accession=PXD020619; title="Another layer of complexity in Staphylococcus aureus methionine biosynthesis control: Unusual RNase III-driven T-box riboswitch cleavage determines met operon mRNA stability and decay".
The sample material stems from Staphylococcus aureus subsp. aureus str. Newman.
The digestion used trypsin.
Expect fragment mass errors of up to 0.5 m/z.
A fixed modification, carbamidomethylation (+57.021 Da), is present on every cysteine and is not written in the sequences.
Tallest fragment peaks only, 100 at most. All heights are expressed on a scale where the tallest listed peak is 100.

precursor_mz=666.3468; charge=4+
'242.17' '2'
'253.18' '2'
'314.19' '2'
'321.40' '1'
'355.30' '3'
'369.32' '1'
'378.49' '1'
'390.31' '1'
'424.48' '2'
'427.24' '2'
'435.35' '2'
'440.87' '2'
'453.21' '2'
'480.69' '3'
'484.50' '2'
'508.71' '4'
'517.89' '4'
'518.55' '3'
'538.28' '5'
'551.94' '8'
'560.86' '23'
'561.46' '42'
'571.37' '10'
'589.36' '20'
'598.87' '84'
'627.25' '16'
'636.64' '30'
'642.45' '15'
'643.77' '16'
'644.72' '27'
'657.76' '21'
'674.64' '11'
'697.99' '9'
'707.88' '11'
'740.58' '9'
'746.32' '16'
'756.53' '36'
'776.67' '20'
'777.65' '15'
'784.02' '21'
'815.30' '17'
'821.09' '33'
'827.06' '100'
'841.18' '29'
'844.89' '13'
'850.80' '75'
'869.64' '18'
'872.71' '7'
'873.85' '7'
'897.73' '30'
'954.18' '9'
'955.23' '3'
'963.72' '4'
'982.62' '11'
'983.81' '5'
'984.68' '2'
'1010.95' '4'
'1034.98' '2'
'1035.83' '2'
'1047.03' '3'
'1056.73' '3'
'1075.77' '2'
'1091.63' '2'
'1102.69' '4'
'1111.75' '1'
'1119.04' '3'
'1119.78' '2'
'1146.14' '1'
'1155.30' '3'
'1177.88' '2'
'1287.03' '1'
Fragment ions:
- 355.30: y3 +LSK(+8)
- 484.50: y4 +E
- 571.37: y5 +S
- 642.45: y6 +A
- 756.53: y7 +N
- 869.64: y8 +L
- 435.35: y8++
- 982.62: y9 +L
- 815.30: y14++
- 872.71: y15++ +D
- 1119.04: y19++
- 784.02: y20+++ +L
- 827.06: y21+++ +E
- 850.80: y22+++ +A
- 314.19: b3 +IAE
- 517.89: b9++
- 643.77: b11++ +HD
- 776.67: b13++ +QH
- 841.18: b14++ +E
- 897.73: b15++ +L
- 598.87: b15+++
- 954.18: b16++ +L
- 636.64: b16+++
- 674.64: b17+++ +N
- 821.09: y21-H2O+++
- 707.88: b12++ or y18+++
- 746.32: y13++ or y19+++
- 983.81: y9 isotope
Putative peptide: IAELDK(+8)QIDHDQHELLNASELSK(+8)
Confidence: secure, 99%
Close rivals: none found
Modified residues: a heavy SILAC label on K6 and a heavy SILAC label on K23
Formula: C101[13C]12H184N28[15N]4O41
Calculated monoisotopic mass: 2661.3581 Da
Intensity explained: 69%
Bond coverage: 15 of 22
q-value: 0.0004
Observed mass: 2661.358 Da